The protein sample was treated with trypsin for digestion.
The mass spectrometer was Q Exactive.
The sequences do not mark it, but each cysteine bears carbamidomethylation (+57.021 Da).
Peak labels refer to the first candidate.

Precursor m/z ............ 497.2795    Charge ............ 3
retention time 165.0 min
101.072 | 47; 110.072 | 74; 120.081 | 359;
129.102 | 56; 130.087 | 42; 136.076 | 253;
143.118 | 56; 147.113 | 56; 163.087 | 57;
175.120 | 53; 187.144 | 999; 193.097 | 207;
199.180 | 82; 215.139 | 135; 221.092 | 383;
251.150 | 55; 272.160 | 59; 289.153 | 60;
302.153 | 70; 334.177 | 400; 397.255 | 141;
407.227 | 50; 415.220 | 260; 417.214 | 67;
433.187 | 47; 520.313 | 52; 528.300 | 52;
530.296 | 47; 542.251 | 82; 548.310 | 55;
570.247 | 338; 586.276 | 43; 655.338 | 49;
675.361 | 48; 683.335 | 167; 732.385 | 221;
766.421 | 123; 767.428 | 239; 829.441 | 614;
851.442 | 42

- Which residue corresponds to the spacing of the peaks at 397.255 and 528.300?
  The gap amounts to 131.045; the matching residue is methionine (M) at residue mass 131.040.

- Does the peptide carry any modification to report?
  Nope.

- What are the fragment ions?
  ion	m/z
y1	147.11
y3	397.26
y4	528.30
y5	675.36
y6	732.39
y7	829.44
y7^2	415.22
b2	215.14
b3	272.16
b5	548.31
y1-H2O	129.10
y1-NH3	130.09
b4-H2O	417.21
b5-H2O	530.30
a2	187.14
a5	520.31
internal GY-CO	193.10
internal GY	221.09
internal HI	251.15
internal LGY	334.18
internal PGFM	433.19
internal PGFMH	570.25
internal PGFMHI	683.34
imm(H)	110.07
imm(F)	120.08
imm(Y)	136.08

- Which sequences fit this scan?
  TLGYLLPGFMHIK, high, 99%

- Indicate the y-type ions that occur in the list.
  y1, y3, y4, y5, y6 and y7.